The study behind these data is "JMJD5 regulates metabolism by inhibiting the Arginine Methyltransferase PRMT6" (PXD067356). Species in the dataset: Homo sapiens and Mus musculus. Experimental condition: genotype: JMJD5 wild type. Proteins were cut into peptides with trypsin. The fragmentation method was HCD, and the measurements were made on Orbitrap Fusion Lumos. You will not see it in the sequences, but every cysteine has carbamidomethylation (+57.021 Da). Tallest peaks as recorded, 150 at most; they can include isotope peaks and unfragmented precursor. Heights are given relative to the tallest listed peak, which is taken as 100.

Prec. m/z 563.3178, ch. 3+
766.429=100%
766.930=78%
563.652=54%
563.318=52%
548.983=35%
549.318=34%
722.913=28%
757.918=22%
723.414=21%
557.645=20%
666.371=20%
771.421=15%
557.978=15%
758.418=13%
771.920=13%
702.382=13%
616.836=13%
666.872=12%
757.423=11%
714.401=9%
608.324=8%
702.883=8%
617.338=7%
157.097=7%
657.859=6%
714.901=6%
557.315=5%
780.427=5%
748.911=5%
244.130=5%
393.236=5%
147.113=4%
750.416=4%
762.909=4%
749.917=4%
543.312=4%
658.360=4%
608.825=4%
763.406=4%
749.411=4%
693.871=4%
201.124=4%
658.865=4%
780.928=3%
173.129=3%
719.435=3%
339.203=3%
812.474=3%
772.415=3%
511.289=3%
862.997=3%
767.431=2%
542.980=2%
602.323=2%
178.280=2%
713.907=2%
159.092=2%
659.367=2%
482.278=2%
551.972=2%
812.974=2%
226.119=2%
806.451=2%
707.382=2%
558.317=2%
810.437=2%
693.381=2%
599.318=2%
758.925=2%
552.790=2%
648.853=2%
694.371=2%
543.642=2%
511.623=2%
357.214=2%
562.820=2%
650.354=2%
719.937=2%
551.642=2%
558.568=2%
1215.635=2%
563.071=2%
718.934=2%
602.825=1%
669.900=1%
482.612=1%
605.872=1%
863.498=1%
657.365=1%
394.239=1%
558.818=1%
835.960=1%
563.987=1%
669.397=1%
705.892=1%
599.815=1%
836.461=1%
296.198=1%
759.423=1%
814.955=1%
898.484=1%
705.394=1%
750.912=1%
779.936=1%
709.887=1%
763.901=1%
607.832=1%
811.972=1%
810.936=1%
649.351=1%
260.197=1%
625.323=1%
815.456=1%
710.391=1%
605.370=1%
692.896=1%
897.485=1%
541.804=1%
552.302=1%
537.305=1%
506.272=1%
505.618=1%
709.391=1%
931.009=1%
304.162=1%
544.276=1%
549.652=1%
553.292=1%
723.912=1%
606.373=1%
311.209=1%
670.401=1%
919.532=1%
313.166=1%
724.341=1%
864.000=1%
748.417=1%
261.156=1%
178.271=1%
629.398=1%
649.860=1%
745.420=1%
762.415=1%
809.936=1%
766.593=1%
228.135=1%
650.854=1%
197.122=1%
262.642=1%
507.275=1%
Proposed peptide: (carb)-LSIVPVRRGYWGNK
Assignment confidence: tentative
Peak annotations:
* 147.113 = y1
* 157.097 = b1
* 159.092 = immonium W
* 173.129 = internal SI-CO
* 201.124 = internal SI
* 226.119 = b2-H2O
* 244.130 = b2
* 261.156 = y2
* 296.198 = internal VPV
* 339.203 = b3-H2O
* 357.214 = b3
* 482.278 = y12^3
* 482.612 = y12^3 M+1
* 511.289 = y13^3
* 511.623 = y13^3 M+1
* 557.315 = parent-H2O^3
* 557.645 = parent-NH3^3
* 557.978 = parent-NH3^3 M+1
* 558.317 = parent-NH3^3 M+2
* 563.318 = parent^3
* 563.652 = parent^3 M+1
* 563.987 = parent^3 M+2
* 608.324 = y10-NH3^2
* 608.825 = y10-NH3^2 M+1
* 616.836 = y10^2
* 617.338 = y10^2 M+1
* 657.859 = y11-NH3^2
* 658.360 = y11-NH3^2 M+1
* 658.865 = y11-NH3^2 M+2
* 659.367 = y11-NH3^2 M+3
* 666.371 = y11^2
* 666.872 = y11^2 M+1
* 705.394 = b12-H2O^2
* 705.892 = b12-NH3^2
* 714.401 = b12^2
* 714.901 = b12^2 M+1
* 722.913 = y12^2
* 723.414 = y12^2 M+1
* 723.912 = y12^2 M+2
* 724.341 = y6
* 757.423 = y13-H2O^2
* 757.918 = y13-NH3^2
* 758.418 = y13-NH3^2 M+1
* 758.925 = y13-NH3^2 M+2
* 759.423 = y13-NH3^2 M+3
* 762.415 = b13-H2O^2
* 762.909 = b13-NH3^2
* 763.406 = b13-NH3^2 M+1
* 763.901 = b13-NH3^2 M+2
* 766.429 = y13^2
* 766.930 = y13^2 M+1
* 767.431 = y13^2 M+2
* 771.421 = b13^2
* 771.920 = b13^2 M+1
* 772.415 = b13^2 M+2
* 1215.635 = y10-NH3